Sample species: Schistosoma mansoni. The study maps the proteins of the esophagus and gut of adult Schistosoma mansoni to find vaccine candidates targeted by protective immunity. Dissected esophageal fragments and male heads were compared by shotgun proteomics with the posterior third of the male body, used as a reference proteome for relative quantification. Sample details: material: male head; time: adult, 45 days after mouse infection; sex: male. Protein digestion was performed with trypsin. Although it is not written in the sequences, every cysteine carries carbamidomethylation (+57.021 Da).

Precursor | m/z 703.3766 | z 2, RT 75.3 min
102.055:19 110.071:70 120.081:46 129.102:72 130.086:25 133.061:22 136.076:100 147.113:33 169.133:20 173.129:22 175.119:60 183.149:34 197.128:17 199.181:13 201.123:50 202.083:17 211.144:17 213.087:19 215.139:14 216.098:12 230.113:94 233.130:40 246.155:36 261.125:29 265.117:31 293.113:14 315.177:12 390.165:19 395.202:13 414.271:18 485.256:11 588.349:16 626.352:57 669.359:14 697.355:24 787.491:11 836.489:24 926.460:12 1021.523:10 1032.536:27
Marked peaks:
175.119 → y1
197.128 → b2-CH4SO
233.130 → a2
246.155 → y2
261.125 → b2
588.349 → y5
1032.536 → y9
Likeliest peptide: M[+15.9949]LLTDIDKVDAR
Reliability: strong
Mods: oxidation on M1; Formula: C59H104N16O21S; Calculated monoisotopic mass: 1404.7283 Da; Intensity explained: 19%; Backbone bonds with an ion: 5 of 11; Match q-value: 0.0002; Source protein: Annexin (A0A3Q0KHN3); Taxon: Schistosoma mansoni; Neutral mass: 1404.739 Da; Order not shown by the fragments: M1-L2, T4-D7, K8-D10